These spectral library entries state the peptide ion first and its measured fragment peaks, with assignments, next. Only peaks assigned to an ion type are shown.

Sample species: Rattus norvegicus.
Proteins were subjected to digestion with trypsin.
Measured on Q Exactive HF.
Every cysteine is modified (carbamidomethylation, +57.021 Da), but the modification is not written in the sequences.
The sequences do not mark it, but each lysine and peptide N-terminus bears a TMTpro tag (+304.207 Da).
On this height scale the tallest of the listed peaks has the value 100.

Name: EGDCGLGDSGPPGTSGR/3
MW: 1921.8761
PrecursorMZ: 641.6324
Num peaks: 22
175.119 8 y1
305.214 5 intact tag
434.257 12 b1
477.241 9 y5
491.279 7 b2
574.294 52 y6
606.305 21 b3
654.319 5 y7-NH3
671.347 65 y7
728.369 35 y8
738.342 6 a4
766.335 17 b4
795.363 5 a5
805.346 5 b5-H2O
823.357 100 b5
908.447 9 a6
930.427 14 y10
936.441 12 b6
969.436 9 y11-H2O
987.449 40 y11
993.462 6 b7
1252.544 4 b10
Chance of being right: 0.99